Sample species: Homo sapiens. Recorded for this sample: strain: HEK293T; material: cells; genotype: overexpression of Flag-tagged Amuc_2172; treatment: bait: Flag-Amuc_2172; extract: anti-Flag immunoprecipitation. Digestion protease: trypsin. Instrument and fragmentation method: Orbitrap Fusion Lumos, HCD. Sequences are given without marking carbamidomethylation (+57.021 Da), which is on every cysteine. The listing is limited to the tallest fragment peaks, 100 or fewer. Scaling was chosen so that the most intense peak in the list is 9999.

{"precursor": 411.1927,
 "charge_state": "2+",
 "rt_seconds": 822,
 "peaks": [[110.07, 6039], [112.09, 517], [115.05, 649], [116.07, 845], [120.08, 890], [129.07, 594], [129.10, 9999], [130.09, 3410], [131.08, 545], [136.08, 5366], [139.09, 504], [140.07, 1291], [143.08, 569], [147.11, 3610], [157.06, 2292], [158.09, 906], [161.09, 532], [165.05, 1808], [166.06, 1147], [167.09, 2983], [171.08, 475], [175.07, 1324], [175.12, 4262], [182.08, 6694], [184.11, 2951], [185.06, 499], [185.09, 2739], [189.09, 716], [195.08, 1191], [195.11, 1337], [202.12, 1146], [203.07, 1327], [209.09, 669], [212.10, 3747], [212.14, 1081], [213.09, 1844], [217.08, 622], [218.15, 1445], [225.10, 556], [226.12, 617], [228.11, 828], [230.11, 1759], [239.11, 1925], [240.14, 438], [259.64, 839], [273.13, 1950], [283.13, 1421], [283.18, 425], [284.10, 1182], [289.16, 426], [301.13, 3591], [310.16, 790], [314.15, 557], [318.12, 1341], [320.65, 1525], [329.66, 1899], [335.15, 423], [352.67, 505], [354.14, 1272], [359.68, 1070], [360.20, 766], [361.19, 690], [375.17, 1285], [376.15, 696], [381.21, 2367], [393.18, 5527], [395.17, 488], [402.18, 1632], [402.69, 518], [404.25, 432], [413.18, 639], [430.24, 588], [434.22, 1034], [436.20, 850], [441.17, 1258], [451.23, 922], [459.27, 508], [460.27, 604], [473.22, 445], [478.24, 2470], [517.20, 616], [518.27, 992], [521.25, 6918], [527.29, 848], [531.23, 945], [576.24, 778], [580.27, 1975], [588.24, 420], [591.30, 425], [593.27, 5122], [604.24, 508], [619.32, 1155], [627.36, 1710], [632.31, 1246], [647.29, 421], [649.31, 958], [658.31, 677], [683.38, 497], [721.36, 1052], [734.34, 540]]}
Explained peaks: y(1) +K 147.11, y(2) +A 218.15, y(3) +Y 381.21, y(6) +HES 734.34, b(2) +SH 225.10, b(3) +E 354.14, b(4) +S 441.17, b(5) +Y 604.24, y(1)-H2O 129.10, y(1)-NH3 130.09, a(4) 413.18, a(5) 576.24, immonium H 110.07, immonium Y 136.08
Rank 1: SHESYAK [near certain]
Calculated monoisotopic mass: 820.3715 Da
Precursor mass error: -0.8 ppm
Share of listed intensity explained: 24%
Protein: Sarcosine dehydrogenase, mitochondrial (SARDH, Q9UL12)
Residues: 460-466
Organism: Homo sapiens